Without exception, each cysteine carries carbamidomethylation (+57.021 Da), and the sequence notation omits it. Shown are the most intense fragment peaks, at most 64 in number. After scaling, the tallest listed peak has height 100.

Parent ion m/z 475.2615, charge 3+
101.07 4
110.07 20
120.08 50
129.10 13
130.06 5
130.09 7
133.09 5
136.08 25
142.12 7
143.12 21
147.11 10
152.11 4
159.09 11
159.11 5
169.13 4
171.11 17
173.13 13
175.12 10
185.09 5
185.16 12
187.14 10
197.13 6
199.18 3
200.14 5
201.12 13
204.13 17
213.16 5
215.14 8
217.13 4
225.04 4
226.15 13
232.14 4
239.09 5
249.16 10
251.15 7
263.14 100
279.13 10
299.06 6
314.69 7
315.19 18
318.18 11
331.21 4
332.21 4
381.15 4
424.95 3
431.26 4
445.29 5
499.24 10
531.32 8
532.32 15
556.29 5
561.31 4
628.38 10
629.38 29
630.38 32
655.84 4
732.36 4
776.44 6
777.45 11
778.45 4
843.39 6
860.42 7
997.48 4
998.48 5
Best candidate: LTVLHQDWLNGK
P(correct): 99%
Modified residues: none | Monoisotopic mass: 1422.7619 Da | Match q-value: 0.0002 | Precursor neutral mass: 1422.763 Da | Termini: one end was not made by the enzyme
Peak assignments:
ion	m/z
imm. Q	101.07
imm. H	110.07
y(1)-H2O	129.10
y(1)-NH3	130.09
y(1)	147.11
imm. W	159.09
a(2)	187.14
b(2)-H2O	197.13
y(2)	204.13
b(2)	215.14
y(3)	318.18
y(4)	431.26
y(8)^2+	499.24
y(11)^2+	655.84
y(6)	732.36
y(7)-NH3	843.39
y(7)	860.42
y(8)	997.48
y(8) 13C	998.48

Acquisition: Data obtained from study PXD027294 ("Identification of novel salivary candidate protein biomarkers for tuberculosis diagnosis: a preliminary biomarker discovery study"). Origin (species): Homo sapiens. Saliva from people presenting with symptoms suggestive of tuberculosis was profiled by label-free shotgun proteomics to find candidate diagnostic protein biomarkers. Eleven confirmed TB cases were age-matched with eleven patients with other respiratory diseases, and pooled TB and non-TB samples were also run. The sample: material: saliva. The protease here was trypsin. Instrument = Q Exactive; fragmentation = HCD.